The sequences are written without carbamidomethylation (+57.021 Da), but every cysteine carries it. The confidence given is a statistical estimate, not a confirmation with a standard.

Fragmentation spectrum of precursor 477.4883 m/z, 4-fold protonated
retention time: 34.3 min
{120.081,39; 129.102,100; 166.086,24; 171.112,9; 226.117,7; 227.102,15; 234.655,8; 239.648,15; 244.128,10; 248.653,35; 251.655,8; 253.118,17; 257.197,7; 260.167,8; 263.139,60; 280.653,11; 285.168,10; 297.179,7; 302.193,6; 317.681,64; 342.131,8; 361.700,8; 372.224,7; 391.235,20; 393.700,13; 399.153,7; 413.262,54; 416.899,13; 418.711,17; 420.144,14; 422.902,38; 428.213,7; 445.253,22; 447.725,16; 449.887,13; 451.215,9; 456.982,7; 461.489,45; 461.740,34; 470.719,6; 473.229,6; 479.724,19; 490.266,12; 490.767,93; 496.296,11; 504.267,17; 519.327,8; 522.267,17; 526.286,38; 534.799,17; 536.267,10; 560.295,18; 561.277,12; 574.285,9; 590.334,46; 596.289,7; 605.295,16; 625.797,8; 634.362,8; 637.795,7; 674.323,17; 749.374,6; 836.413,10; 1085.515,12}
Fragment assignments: 317.681: y5++ | 263.139: y2 | 413.262: b3 | 461.489: prec-CH4SO++++ | 120.081: Imm-F | 461.740: prec-CH4SO++++ M+1 | 166.086: y1 | 391.235: y3 | 479.724: b8++ | 560.295: b4 | 674.323: y12++ | 418.711: y7++ | 449.887: y12+++ | 393.700: b6++ | 561.277: y10++ | 280.653: b4++ | 496.296: b4-CH4SO | 536.267: b9++ | 836.413: y7 | 285.168: b2 | 451.215: b7++ | 634.362: y5 | 519.327: y4 | 260.167: y4++ | 625.797: y11++ | 342.131: internal-PED | 251.655: y4-NH3++ | 372.224: internal-DKK | 399.153: internal-PEDG | 470.719: b8-H2O++ | 473.229: prec-NH3++++ | 749.374: y6
Proposed peptide: RQKM(+15.99)PEDGLSDDKKPF (confidence 99%)
Mods: oxidation on M4
Formula: C81H131N23O28S
Monoisotopic mass: 1905.9255 Da
Error: -0.7 ppm
Taxon: Homo sapiens

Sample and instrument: Material from Homo sapiens was analysed. The data were collected using HCD fragmentation.